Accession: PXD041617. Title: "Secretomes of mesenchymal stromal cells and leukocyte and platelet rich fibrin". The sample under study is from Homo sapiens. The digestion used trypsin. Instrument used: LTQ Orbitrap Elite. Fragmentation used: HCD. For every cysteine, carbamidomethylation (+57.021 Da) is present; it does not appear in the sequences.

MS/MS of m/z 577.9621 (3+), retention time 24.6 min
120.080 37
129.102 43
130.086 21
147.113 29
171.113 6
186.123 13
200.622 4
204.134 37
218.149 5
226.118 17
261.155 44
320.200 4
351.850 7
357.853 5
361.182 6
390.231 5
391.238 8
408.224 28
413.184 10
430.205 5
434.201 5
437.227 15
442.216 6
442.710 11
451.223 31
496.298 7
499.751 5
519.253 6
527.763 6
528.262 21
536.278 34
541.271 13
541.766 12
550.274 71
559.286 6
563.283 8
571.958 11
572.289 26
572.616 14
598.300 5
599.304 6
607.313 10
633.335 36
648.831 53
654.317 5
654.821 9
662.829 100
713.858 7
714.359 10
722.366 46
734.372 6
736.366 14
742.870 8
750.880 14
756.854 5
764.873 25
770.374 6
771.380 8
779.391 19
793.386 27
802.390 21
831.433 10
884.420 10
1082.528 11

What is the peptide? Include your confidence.
RSRLCNNPTPQFGGK
Match confidence: confident

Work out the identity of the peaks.
120.080 imm. F, 129.102 y1-H2O, 130.086 y1-NH3, 147.113 y1, 186.123 y2-H2O, 200.622 b3²⁺, 204.134 y2, 226.118 int(PQ), 261.155 y3, 408.224 y4, 430.205 int(PQFG), 442.216 b7-H2O²⁺, 442.710 b7-NH3²⁺, 451.223 b7²⁺, 496.298 b4-NH3, 499.751 b8²⁺, 519.253 y5-NH3, 536.278 y5, 541.271 b9-H2O²⁺, 541.766 b9-NH3²⁺, 550.274 b9²⁺, 571.958 parent-H2O³⁺, 572.289 parent-NH3³⁺, 633.335 y6, 654.317 b11-NH3²⁺, 662.829 b11²⁺, 736.366 b12²⁺, 764.873 b13²⁺, 770.374 b6-NH3, 793.386 b14²⁺, 831.433 y8, 884.420 b7-NH3

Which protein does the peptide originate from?
Thrombospondin-1 (THBS1, P07996), residues 515 to 529.

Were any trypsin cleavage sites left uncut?
2, located after R1 and R3.